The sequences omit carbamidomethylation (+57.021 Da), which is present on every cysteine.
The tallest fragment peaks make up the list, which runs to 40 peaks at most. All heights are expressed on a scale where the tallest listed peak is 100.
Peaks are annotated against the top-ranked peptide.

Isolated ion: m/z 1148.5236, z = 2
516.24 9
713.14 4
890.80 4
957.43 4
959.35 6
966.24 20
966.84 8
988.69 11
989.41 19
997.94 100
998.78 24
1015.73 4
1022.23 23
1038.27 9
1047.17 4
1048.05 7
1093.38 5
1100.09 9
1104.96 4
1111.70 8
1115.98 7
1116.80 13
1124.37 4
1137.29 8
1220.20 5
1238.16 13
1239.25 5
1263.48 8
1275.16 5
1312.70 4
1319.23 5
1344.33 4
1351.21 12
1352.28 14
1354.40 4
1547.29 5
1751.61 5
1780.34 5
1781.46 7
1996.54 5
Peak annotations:
- 997.94: y19²⁺
- 1022.23: y10
- 1238.16: y12
- 1351.21: y13
- 988.69: y19-H2O²⁺
- 516.24: y5
- 1038.27: y20-H2O²⁺
- 1137.29: y11
- 1781.46: b17 M+1
- 1780.34: b17
- 1220.20: y12-H2O
- 1547.29: y15-H2O
- 1239.25: y12 M+1
- 713.14: b7-H2O
- 1344.33: b13-NH3
- 1047.17: y20²⁺
Rank 1: TTVPM(+15.99)NADVLTDSGTNM(+15.99)PSQGK
Assignment confidence: 90%
Other contenders: nothing close
PTMs: oxidation on M5 and oxidation on M17
Formula: C92H154N26O38S2
Monoisotopic mass: 2295.0359 Da
Precursor error: -1.4 ppm
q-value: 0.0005
Species: Ceratopteris richardii
Observed mass: 2295.033 Da
Order not shown by the fragments: P4-V9, S13-M17, P18-K22

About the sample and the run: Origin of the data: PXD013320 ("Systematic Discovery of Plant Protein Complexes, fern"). Species: Ceratopteris richardii. Recorded for this sample: run type: fraction series; material: frond extract; extract: native extract, size exclusion chromatography. Enzyme used for proteolysis: trypsin. The mass spectrometer used for acquisition was Orbitrap Fusion. MS2 resolution: low (0.5 m/z tolerance).